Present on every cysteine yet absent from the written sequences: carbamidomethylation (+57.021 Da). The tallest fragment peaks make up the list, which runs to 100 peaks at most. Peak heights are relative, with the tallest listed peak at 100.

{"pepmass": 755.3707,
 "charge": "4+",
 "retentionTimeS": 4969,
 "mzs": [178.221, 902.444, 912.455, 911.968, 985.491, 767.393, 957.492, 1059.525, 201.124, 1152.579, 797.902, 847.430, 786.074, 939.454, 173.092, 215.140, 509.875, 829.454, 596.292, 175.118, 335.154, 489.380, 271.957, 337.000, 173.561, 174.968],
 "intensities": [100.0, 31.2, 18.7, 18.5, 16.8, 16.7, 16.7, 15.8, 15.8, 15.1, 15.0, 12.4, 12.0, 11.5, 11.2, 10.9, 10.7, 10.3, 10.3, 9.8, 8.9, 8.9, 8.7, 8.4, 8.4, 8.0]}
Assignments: 175.118 is y(1) +R | 335.154 is y(2) +C | 902.444 is y(7) | 1152.579 is y(9) +LH | 797.902 is y(13) 2+ | 847.430 is y(14) 2+ +V | 911.968 is y(15) 2+ +E | 985.491 is y(16) 2+ +F | 173.092 is a(2)
Interpretation: EASFDGISK(gg)FEVNNTILHPEIVECR - 0.90
Precursor mass error: -0.5 ppm
Explained intensity: 32%
Bond coverage: 8 of 24
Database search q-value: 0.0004
Source protein: Xaa-Pro dipeptidase (PEPD, P12955)
Location: 160-184
Observed mass: 3017.454 Da

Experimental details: Source species: Homo sapiens. The sample: strain: HEK293T; material: cells; genotype: mysterin RING finger mutant (H4014N) overexpression; extract: K-ε-GG ubiquitin remnant peptide enrichment. Digestion enzyme: trypsin. Fragment spectra were generated by HCD and measured on Orbitrap Fusion Lumos.